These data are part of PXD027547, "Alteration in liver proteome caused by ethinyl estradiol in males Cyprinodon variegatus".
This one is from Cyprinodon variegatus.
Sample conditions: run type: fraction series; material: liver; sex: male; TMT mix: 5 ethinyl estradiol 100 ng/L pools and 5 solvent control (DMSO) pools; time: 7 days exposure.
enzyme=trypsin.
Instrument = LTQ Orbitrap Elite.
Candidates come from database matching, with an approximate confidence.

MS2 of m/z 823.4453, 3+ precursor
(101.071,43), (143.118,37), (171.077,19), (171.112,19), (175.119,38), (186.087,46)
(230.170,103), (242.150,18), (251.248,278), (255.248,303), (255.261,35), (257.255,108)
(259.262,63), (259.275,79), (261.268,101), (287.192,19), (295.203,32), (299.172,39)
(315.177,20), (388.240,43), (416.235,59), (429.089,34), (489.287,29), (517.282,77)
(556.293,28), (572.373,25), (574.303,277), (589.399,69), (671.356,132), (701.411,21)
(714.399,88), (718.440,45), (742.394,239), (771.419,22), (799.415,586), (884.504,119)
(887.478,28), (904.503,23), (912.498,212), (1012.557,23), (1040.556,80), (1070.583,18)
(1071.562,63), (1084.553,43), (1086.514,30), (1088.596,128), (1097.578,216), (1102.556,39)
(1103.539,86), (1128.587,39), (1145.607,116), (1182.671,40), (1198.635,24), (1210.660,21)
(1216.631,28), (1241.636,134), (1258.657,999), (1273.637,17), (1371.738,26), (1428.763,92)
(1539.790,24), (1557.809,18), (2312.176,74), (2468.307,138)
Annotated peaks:
101.071 immonium Q
143.118 int(GL-CO)
171.077 int(P[Oxidation]G)
171.112 int(GL)
175.119 y1
186.087 int(QG)
230.170 tag ion
242.150 int(LQ)
287.192 b1
295.203 y3(2+)
299.172 int(GLQ)
388.240 a2
416.235 b2
489.287 a3
517.282 b3
556.293 b4-H2O
572.373 y3-NH3
574.303 b4
589.399 y3
671.356 b5
701.411 y4-NH3
714.399 a6
718.440 y4
742.394 b6
771.419 a7
799.415 b7
884.504 a8
887.478 y6-NH3
904.503 y6
912.498 b8
1012.557 a9
1040.556 b9
1070.583 y8-H2O
1071.562 y8-NH3
1088.596 y8
1097.578 b10
1128.587 y9-NH3
1145.607 y9
1182.671 a11
1210.660 b11
1241.636 y10-NH3
1258.657 y10
1371.738 y11
1428.763 y12
1539.790 y13-NH3
2468.307 p
Candidates:
1. [TMT6plex]-GETGPAGLQGLP[Oxidation]GPSGEEGK[TMT6plex]R	0.90
Precursor error: +2.8 ppm
Intensity explained: 77%
Bond coverage: 17 of 20
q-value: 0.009
Organism: Cyprinodon variegatus
Order taken from the database: P14-S15, G16-E17, G19-K20